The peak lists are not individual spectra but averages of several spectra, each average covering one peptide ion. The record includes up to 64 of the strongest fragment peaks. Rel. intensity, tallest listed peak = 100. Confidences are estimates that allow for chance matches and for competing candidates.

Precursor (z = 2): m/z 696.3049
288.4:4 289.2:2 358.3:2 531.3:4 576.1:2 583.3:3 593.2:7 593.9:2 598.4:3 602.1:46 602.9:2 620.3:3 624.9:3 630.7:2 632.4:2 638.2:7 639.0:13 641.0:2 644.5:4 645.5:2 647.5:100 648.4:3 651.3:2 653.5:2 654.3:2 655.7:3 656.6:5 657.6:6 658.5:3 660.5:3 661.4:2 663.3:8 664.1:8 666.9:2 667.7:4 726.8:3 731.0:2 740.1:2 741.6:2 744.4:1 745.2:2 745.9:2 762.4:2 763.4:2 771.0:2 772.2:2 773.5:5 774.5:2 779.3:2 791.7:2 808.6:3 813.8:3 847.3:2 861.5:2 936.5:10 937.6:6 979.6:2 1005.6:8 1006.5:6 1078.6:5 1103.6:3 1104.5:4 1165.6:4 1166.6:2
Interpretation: KC[Carbamidomethyl]S[Phospho]YELNEIR
Probability correct: 99%
Not ruled out: -
Elemental formula: C55H91N16O22PS | Share of listed intensity explained: 60%
Peak identities: 288.4 is y2 +IR, 531.3 is y4 +NE, 644.5 is y5 +L, 773.5 is y6 +E, 936.5 is y7 +Y, 1103.6 is y8 +S[Phospho], 289.2 is b2 +KC[Carbamidomethyl], 861.5 is b6, 1104.5 is b8 +NE, 1005.6 is y8-H3PO4, 1165.6 is y9-H3PO4, 583.3 is y9-H3PO4^2, 358.3 is b3-H3PO4, 602.1 is b4-NH3, 763.4 is b6-H3PO4, 647.5 is precursor-H3PO4^2, 602.9 is b4-NH3 isotope, 645.5 is y5 isotope, 774.5 is y6 isotope, 937.6 is y7 isotope, 1166.6 is y9-H3PO4 isotope

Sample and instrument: Sample: Plasmodium falciparum. These are CID spectra. Fragment m/z values are accurate only to about 0.5.